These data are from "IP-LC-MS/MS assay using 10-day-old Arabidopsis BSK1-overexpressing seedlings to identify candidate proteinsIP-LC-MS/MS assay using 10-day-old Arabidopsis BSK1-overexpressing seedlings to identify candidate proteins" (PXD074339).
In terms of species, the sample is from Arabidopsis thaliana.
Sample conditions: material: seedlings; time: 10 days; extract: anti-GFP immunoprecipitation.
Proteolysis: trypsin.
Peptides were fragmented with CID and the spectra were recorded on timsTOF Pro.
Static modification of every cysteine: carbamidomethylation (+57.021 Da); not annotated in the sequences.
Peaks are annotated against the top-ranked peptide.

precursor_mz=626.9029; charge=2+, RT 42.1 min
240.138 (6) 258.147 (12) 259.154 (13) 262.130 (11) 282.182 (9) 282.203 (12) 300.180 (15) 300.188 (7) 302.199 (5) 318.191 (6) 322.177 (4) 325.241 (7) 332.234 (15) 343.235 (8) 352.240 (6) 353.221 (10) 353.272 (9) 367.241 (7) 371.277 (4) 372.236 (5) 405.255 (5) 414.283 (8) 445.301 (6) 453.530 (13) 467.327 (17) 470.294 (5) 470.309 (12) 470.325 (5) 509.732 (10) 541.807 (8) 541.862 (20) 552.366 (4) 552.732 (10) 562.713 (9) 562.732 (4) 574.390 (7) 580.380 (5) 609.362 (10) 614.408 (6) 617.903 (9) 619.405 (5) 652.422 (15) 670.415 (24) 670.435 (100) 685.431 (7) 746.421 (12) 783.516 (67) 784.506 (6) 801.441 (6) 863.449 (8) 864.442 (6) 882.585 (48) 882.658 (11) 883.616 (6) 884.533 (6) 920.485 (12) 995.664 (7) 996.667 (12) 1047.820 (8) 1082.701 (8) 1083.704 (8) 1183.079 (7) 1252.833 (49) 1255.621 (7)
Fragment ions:
* 240.138 = b3-H2O
* 258.147 = b3
* 332.234 = y3
* 353.221 = b4-H2O
* 470.294 = b5
* 541.862 = y10^2+
* 617.903 = parent-H2O^2+
* 670.415 = y6
* 783.516 = y7
* 882.585 = y8
* 995.664 = y9
* 1082.701 = y10
* 1083.704 = y10 13C
Shortlist:
* AVSLVLPQLKGK - firm
Chemical formula: C58H105N15O15 | Calculated monoisotopic mass: 1251.7915 Da | Mass error: -0.2 ppm | Share of listed intensity explained: 30% | Observed mass: 1251.791 Da | Residues the ladder does not order: A1-V2, P7-L9, K10-K12